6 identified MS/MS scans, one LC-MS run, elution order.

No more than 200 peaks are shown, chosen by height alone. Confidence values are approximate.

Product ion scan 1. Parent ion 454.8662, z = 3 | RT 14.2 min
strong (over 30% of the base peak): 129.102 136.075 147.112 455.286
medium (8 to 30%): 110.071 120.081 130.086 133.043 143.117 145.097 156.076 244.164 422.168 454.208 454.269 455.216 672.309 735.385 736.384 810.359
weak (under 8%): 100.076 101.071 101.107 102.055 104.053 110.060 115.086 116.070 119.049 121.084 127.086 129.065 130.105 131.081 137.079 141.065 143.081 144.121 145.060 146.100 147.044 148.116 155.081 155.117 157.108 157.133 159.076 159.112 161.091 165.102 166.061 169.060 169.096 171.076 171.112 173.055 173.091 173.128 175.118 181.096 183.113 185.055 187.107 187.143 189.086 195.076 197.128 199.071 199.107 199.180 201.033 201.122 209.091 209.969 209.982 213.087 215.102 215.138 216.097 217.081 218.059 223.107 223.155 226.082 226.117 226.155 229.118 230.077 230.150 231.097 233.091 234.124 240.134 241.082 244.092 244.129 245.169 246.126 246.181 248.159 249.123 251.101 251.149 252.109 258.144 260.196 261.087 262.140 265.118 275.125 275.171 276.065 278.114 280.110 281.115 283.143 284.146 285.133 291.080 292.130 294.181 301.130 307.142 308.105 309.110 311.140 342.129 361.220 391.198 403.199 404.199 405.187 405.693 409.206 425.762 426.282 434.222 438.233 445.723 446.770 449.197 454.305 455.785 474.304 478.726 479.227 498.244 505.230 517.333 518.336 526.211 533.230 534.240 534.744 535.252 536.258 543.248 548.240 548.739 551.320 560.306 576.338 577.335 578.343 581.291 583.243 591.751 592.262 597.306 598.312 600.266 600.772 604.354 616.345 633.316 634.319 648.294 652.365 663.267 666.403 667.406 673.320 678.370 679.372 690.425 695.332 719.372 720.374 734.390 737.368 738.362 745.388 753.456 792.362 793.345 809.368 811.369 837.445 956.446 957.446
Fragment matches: 147.112 -> y1 | 262.140 -> y2 | 422.168 -> y3 | 535.252 -> y4 | 672.309 -> y5 | 809.368 -> y6 | 405.187 -> y6(2+) | 956.446 -> y7 | 478.726 -> y7(2+) | 543.248 -> y8(2+) | 600.266 -> y9(2+) | 278.114 -> b2 | 129.102 -> y1-H2O | 130.086 -> y1-NH3 | 244.129 -> y2-H2O | 534.240 -> y8-H2O(2+) | 591.751 -> y9-NH3(2+) | 261.087 -> b2-NH3 | 449.197 -> parent-NH3(3+) | 548.240 -> HHLC(+57.02) internal | 101.107 -> immonium K | 102.055 -> immonium E | 110.071 -> immonium H | 120.081 -> immonium F | 133.043 -> immonium C(cam) | 136.075 -> immonium Y | 121.084 -> immonium F isotope | 130.105 -> y1-H2O isotope | 137.079 -> immonium Y isotope | 148.116 -> y1 isotope | 405.693 -> y6(2+) isotope | 479.227 -> y7(2+) isotope | 534.744 -> y8-H2O(2+) isotope | 536.258 -> y4 isotope | 600.772 -> y9(2+) isotope | 957.446 -> y7 isotope
Putative peptide: YNEFHHLC(+57.02)DK, secure
Modified residues: carbamidomethylation on C8 | Explained intensity: 37% | From protein: Serine/threonine-protein kinase Sgk1-like isoform X1 (LOC116294059, A0A6P8HQR3)

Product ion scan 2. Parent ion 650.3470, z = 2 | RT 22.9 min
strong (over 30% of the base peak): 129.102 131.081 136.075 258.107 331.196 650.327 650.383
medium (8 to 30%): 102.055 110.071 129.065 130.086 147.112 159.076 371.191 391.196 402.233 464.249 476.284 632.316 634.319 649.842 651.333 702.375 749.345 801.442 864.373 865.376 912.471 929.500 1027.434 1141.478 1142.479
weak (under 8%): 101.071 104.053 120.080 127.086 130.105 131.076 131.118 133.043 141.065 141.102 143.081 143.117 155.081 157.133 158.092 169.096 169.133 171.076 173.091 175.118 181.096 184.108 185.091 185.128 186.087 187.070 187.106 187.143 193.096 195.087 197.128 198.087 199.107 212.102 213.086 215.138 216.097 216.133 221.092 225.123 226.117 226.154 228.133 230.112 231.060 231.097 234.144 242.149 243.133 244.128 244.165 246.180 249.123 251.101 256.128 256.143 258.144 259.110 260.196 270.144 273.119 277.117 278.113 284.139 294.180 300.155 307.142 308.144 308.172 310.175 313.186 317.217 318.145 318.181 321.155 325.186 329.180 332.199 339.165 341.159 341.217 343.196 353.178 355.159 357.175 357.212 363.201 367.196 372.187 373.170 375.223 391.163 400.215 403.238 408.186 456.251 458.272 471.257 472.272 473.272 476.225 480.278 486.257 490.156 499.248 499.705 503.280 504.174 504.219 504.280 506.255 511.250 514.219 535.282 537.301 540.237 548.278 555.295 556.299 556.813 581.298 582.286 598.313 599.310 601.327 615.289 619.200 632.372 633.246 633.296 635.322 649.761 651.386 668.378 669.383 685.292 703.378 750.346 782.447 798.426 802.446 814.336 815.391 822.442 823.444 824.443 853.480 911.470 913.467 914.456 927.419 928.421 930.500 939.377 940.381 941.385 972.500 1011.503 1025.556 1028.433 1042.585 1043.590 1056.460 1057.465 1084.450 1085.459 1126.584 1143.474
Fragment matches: 147.112 -> y1 | 234.144 -> y2 | 331.196 -> y3 | 402.233 -> y4 | 473.272 -> y5 | 601.327 -> y6 | 702.375 -> y7 | 801.442 -> y8 | 929.500 -> y9 | 1042.585 -> y10 | 129.065 -> b2 | 258.107 -> b3 | 371.191 -> b4 | 499.248 -> b5 | 598.313 -> b6 | 129.102 -> y1-H2O | 130.086 -> y1-NH3 | 216.133 -> y2-H2O | 313.186 -> y3-H2O | 912.471 -> y9-NH3 | 1025.556 -> y10-NH3 | 353.178 -> b4-H2O | 101.071 -> a2 | 230.112 -> a3 | 343.196 -> a4 | 471.257 -> a5 | 256.128 -> APS internal | 300.155 -> GEL internal | 329.180 -> QVT internal | 341.217 -> LQV internal | 372.187 -> TQAA internal | 400.215 -> VTQA internal | 102.055 -> immonium E | 130.105 -> y1-H2O isotope | 259.110 -> b3 isotope | 332.199 -> y3 isotope | 403.238 -> y4 isotope | 703.378 -> y7 isotope | 802.446 -> y8 isotope | 913.467 -> y9-NH3 isotope | 930.500 -> y9 isotope | 1043.590 -> y10 isotope
Putative peptide: AGELQVTQAAPSK, secure
Modified residues: none | Explained intensity: 29% | From protein: Splicing factor 3B subunit 1 (LOC116293217, A0A6P8HJB8)

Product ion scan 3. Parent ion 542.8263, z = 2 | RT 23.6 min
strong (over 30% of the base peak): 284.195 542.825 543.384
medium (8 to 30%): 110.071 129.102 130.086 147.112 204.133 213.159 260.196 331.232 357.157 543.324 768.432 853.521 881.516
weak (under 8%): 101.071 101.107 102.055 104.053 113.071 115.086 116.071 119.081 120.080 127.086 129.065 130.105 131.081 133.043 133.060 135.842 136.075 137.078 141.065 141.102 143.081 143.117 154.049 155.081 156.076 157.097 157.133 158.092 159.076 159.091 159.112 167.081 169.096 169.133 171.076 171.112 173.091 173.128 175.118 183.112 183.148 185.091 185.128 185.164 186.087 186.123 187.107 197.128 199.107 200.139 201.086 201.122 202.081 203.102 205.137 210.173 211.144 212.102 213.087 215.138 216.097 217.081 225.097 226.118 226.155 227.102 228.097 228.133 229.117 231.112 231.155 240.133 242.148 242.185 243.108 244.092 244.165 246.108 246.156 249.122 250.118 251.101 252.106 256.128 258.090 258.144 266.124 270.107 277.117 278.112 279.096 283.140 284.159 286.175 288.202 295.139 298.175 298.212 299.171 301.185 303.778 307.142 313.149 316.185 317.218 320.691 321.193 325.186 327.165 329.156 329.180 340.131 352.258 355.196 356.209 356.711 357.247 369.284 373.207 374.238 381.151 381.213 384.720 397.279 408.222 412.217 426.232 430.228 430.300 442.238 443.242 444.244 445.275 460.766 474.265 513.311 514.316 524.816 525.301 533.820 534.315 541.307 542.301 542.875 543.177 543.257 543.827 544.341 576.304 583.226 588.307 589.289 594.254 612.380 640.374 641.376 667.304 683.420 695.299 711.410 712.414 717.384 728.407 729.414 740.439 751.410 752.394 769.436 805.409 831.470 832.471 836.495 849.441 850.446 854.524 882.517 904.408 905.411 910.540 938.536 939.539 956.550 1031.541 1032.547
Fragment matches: 147.112 -> y1 | 204.133 -> y2 | 317.218 -> y3 | 374.238 -> y4 | 445.275 -> y5 | 329.156 -> b3 | 442.238 -> b4 | 640.374 -> b6 | 320.691 -> b6(2+) | 711.410 -> b7 | 356.209 -> b7(2+) | 768.432 -> b8 | 384.720 -> b8(2+) | 881.516 -> b9 | 938.536 -> b10 | 129.102 -> y1-H2O | 130.086 -> y1-NH3 | 186.123 -> y2-H2O | 187.107 -> y2-NH3 | 751.410 -> b8-NH3 | 460.766 -> b10-H2O(2+) | 612.380 -> a6 | 683.420 -> a7 | 740.439 -> a8 | 853.521 -> a9 | 910.540 -> a10 | 533.820 -> parent-H2O(2+) | 534.315 -> parent-NH3(2+) | 542.825 -> parent(2+) | 228.133 -> VAG internal | 242.148 -> AGI internal | 299.171 -> AGIG internal | 101.107 -> immonium K | 130.105 -> y1-H2O isotope | 205.137 -> y2 isotope | 321.193 -> b6(2+) isotope | 356.711 -> b7(2+) isotope | 641.376 -> b6 isotope | 712.414 -> b7 isotope | 769.436 -> b8 isotope | 854.524 -> a9 isotope | 882.517 -> b9 isotope | 939.539 -> b10 isotope
Putative peptide: RGDIVVAGIGK, secure
Modified residues: none | Explained intensity: 36% | From protein: C-1-tetrahydrofolate synthase, cytoplasmic (LOC116289095, A0A6P8HH08)

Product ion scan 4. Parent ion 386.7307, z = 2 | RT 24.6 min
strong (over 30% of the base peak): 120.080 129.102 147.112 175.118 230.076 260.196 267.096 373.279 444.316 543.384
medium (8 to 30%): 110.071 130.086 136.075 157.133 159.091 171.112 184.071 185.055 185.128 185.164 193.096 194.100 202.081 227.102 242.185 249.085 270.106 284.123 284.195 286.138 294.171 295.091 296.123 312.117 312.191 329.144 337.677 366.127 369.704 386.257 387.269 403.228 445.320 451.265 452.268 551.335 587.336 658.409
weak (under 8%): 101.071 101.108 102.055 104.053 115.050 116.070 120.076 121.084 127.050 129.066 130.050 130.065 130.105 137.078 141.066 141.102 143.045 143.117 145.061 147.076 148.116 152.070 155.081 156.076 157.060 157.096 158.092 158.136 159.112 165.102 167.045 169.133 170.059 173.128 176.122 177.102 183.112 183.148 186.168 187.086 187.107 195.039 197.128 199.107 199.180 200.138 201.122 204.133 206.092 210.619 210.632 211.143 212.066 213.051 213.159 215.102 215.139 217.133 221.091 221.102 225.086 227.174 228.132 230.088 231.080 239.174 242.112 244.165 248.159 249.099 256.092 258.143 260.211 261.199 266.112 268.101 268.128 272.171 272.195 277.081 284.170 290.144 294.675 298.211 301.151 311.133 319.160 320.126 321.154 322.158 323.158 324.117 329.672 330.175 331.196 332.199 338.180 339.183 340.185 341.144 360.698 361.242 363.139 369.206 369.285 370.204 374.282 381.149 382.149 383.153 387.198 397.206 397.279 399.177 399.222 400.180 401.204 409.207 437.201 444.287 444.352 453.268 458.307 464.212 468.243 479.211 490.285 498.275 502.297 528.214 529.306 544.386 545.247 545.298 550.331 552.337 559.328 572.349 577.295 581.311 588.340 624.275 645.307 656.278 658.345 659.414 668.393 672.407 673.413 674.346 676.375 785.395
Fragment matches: 147.112 -> y1 | 260.196 -> y2 | 373.279 -> y3 | 444.316 -> y4 | 543.384 -> y5 | 272.195 -> y5(2+) | 658.409 -> y6 | 230.076 -> b2 | 329.144 -> b3 | 400.180 -> b4 | 129.102 -> y1-H2O | 130.086 -> y1-NH3 | 242.185 -> y2-H2O | 212.066 -> b2-H2O | 213.051 -> b2-NH3 | 311.133 -> b3-H2O | 312.117 -> b3-NH3 | 383.153 -> b4-NH3 | 202.081 -> a2 | 301.151 -> a3 | 284.195 -> VAL internal | 286.138 -> DVA internal | 298.211 -> ALL internal | 397.279 -> VALL internal | 399.222 -> DVAL internal | 101.108 -> immonium K | 148.116 -> y1 isotope | 231.080 -> b2 isotope | 261.199 -> y2 isotope | 374.282 -> y3 isotope | 445.320 -> y4 isotope | 544.386 -> y5 isotope | 659.414 -> y6 isotope
Putative peptide: NDVALLK, secure
Modified residues: none | Explained intensity: 36%

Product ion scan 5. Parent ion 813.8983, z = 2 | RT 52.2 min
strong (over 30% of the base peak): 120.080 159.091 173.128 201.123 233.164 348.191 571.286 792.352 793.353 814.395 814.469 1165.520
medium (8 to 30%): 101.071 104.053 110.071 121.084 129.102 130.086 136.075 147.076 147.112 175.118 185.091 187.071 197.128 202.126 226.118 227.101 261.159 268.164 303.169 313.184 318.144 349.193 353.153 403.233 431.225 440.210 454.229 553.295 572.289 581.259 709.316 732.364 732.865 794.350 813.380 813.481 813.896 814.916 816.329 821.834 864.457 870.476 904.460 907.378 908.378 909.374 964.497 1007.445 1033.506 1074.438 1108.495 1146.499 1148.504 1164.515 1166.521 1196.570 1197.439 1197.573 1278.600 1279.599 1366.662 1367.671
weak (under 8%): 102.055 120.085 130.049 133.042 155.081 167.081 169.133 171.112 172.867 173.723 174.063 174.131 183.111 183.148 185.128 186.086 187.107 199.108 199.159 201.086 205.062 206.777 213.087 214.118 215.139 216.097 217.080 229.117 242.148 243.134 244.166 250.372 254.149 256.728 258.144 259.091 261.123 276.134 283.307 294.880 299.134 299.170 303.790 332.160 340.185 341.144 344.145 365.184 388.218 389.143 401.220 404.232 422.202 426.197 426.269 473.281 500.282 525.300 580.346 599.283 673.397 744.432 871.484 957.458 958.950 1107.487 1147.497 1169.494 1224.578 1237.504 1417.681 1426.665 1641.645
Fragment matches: 175.118 -> y1 | 473.281 -> y5 | 673.397 -> y7 | 744.432 -> y8 | 904.460 -> y9 | 1033.506 -> y10 | 1196.570 -> y11 | 1366.662 -> y13 | 732.364 -> y14(2+) | 261.123 -> b2 | 318.144 -> b3 | 431.225 -> b4 | 403.233 -> a4 | 813.896 -> parent(2+) | 102.055 -> immonium E | 133.042 -> immonium C(cam) | 136.075 -> immonium Y | 732.865 -> y14(2+) isotope | 1197.573 -> y11 isotope | 1367.671 -> y13 isotope
Putative peptide: YPGIYEC(+57.02)ASIGGAIR, probable
Modified residues: carbamidomethylation on C7 | Explained intensity: 13% | From protein: chitinase (LOC116287430, A0A6P8H3E3)

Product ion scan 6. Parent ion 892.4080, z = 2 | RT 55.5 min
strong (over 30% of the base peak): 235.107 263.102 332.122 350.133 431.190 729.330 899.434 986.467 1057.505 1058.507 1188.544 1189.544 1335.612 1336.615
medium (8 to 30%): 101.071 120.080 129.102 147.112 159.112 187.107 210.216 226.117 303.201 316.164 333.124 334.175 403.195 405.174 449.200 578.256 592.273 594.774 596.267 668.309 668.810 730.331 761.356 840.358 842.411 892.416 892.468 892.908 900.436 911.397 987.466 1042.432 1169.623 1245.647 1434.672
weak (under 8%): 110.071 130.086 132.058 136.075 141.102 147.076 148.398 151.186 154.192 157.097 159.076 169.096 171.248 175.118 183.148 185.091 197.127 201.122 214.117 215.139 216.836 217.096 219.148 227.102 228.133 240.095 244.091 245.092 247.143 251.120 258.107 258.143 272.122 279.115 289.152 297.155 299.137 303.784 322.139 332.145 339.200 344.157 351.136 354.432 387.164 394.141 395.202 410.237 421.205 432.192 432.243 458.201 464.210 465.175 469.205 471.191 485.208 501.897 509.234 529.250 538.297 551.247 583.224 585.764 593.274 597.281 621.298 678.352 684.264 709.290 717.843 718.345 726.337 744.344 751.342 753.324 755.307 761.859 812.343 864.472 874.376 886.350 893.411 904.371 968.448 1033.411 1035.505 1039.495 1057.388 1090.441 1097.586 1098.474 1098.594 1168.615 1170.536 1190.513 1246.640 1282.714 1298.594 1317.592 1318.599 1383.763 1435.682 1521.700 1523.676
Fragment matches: 147.112 -> y1 | 303.201 -> y3 | 432.243 -> y4 | 592.273 -> y5 | 729.330 -> y6 | 842.411 -> y7 | 899.434 -> y8 | 986.467 -> y9 | 1057.505 -> y10 | 529.250 -> y10(2+) | 1188.544 -> y11 | 594.774 -> y11(2+) | 1335.612 -> y12 | 668.309 -> y12(2+) | 1434.672 -> y13 | 717.843 -> y13(2+) | 1521.700 -> y14 | 761.356 -> y14(2+) | 263.102 -> b2 | 350.133 -> b3 | 449.200 -> b4 | 596.267 -> b5 | 129.102 -> y1-H2O | 130.086 -> y1-NH3 | 968.448 -> y9-H2O | 1039.495 -> y10-H2O | 1170.536 -> y11-H2O | 1317.592 -> y12-H2O | 245.092 -> b2-H2O | 332.122 -> b3-H2O | 431.190 -> b4-H2O | 578.256 -> b5-H2O | 709.290 -> b6-H2O | 235.107 -> a2 | 322.139 -> a3 | 421.205 -> a4 | 157.097 -> GV internal | 159.076 -> AS internal | 159.112 -> SV-CO internal | 169.096 -> SV-H2O internal | 187.107 -> SV internal | 219.148 -> VF-CO internal | 247.143 -> VF internal | 251.120 -> FM-CO internal | 258.143 -> SGI internal | 279.115 -> FM internal | 316.164 -> FSV-H2O internal | 334.175 -> FSV internal | 395.202 -> SGIH internal | 110.071 -> immonium H | 120.080 -> immonium F | 333.124 -> b3-H2O isotope | 351.136 -> b3 isotope | 432.192 -> b4-H2O isotope | 593.274 -> y5 isotope | 668.810 -> y12(2+) isotope | 718.345 -> y13(2+) isotope | 730.331 -> y6 isotope | 761.859 -> y14(2+) isotope | 900.436 -> y8 isotope | 987.466 -> y9 isotope | 1058.507 -> y10 isotope | 1189.544 -> y11 isotope | 1318.599 -> y12-H2O isotope | 1336.615 -> y12 isotope | 1435.682 -> y13 isotope
Putative peptide: DFSVFMASGIHC(+57.02)EGVK, secure
Modified residues: carbamidomethylation on C12 | Explained intensity: 72% | From protein: Profilin (LOC116295971, A0A6P8HWP0)

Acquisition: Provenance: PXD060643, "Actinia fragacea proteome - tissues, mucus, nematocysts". The sample originates from Actinia fragacea. Sample details: extract: SDT buffer protein extract, trypsin digest. The sample was digested using trypsin. These are HCD spectra acquired on Q Exactive HF.